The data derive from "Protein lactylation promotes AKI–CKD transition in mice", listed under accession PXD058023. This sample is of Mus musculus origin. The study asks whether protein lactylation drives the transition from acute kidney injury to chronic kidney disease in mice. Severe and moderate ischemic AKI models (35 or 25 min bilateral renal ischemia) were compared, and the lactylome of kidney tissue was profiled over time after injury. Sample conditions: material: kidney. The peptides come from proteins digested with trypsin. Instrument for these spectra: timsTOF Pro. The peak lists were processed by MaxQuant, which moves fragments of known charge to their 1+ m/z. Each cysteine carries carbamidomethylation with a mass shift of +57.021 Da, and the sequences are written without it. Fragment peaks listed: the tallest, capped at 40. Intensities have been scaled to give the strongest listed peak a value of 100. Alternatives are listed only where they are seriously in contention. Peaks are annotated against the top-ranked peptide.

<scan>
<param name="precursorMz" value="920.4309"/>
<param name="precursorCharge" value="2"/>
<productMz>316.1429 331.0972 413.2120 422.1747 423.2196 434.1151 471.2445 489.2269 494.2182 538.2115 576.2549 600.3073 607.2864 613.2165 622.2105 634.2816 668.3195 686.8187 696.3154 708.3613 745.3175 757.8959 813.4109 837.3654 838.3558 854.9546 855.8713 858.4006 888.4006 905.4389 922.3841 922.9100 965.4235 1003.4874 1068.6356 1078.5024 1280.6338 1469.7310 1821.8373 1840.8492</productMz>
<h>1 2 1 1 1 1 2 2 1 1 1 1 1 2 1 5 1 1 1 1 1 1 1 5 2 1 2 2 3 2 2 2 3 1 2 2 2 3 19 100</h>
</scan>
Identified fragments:
| m/z | ion |
|---|---|
| 538.2115 | y4 |
| 837.3654 | y7 |
| 965.4235 | y8 |
| 1078.5024 | y9 |
| 634.2816 | b5 |
| 1003.4874 | b8 |
| 745.3175 | b6-NH3 |
| 858.4006 | b7-NH3 |
| 838.3558 | b14-H2O 2+ |
Sequence: QSSMK(lac)QIQDAIDM(ox)EK
Reliability: 40%
Lower-ranked matches: none
Measured neutral mass: 1838.847 Da